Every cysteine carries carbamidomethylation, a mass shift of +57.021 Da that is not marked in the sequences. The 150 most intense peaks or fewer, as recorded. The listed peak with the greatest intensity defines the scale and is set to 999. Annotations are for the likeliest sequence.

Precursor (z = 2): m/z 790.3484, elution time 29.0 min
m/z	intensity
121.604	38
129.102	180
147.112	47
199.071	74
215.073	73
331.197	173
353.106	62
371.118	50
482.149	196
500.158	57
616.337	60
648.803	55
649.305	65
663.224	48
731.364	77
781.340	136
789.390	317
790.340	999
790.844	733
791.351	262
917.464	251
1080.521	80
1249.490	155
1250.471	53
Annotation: {"147.112": "y1 +K", "331.197": "y3 +PS", "616.337": "y5 +RE", "731.364": "y6 +D", "917.464": "y8 +SV", "1080.521": "y9 +Y", "648.803": "y11^2+ +SE", "371.118": "b4", "500.158": "b5 +E", "663.224": "b6 +Y", "1249.490": "b11", "129.102": "y1-H2O", "353.106": "b4-H2O", "482.149": "b5-H2O", "781.340": "prec-H2O^2+", "790.340": "prec^2+", "649.305": "y11^2+ iso1", "790.844": "prec^2+ iso1", "791.351": "prec^2+ iso2"}
Sequence: [Gln->pyro-Glu]-QGDSEYSVDREPSK (0.99)
Mods: cyclisation to pyroglutamate on the N-terminus
Formula: C65H98N18O28
Theoretical neutral mass: 1578.6798 Da
Precursor mass error: +1.6 ppm
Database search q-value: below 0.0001
Stretches of unproven order: Q1-D3, S7-V8, R10-E11, P12-S13

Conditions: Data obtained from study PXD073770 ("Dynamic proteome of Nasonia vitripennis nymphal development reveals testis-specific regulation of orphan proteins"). The sample originates from Nasonia vitripennis. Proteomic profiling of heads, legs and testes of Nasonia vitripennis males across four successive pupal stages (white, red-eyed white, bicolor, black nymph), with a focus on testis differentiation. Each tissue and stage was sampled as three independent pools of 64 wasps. Enzyme used for proteolysis: trypsin. Data acquired on Q Exactive HF.